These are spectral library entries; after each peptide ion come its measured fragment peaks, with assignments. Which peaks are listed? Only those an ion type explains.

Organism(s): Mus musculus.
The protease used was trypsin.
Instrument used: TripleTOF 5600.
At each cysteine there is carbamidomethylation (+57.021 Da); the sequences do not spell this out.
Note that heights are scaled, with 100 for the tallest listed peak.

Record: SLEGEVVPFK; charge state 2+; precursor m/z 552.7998
391.23 100 = y3; 173.13 51 = a2; 294.18 35 = y2; 775.43 22 = y7; 201.12 22 = b2; 217.13 20 = int. PF-CO; 904.46 17 = y8; 286.14 15 = int. GEV; 120.08 14 = imm(F); 245.13 13 = int. PF;
130.09 13 = y1-NH3; 415.18 13 = int. EGEV; 387.19 12 = b4; 490.31 12 = y4; 147.11 9 = y1; 589.37 8 = y5; 373.22 6 = y3-H2O; 187.07 6 = int. EG; 886.47 5 = y8-H2O; 758.42 5 = y7-NH3;
718.41 5 = y6; 597.28 4 = b6-H2O
Posterior probability: 0.99

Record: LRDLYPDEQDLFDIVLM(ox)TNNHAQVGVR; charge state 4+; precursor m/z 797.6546
661.36 100 = b5; 1095.57 40 = y10; 873.44 39 = b7; 385.22 35 = b3; 633.38 33 = a5; 1245.55 32 = b10; 175.12 30 = y1; 498.30 30 = b4; 1002.49 28 = b8; 120.08 27 = imm(F);
585.22 27 = int. PDEQD; 331.21 23 = y3; 368.19 22 = b3-NH3; 342.13 22 = int. PDE; 430.27 21 = y4; 136.07 20 = imm(Y); 253.17 15 = b2-NH3; 766.44 15 = y7; 110.07 14 = imm(H); 880.49 14 = y8;
270.19 12 = b2
Posterior probability: 0.99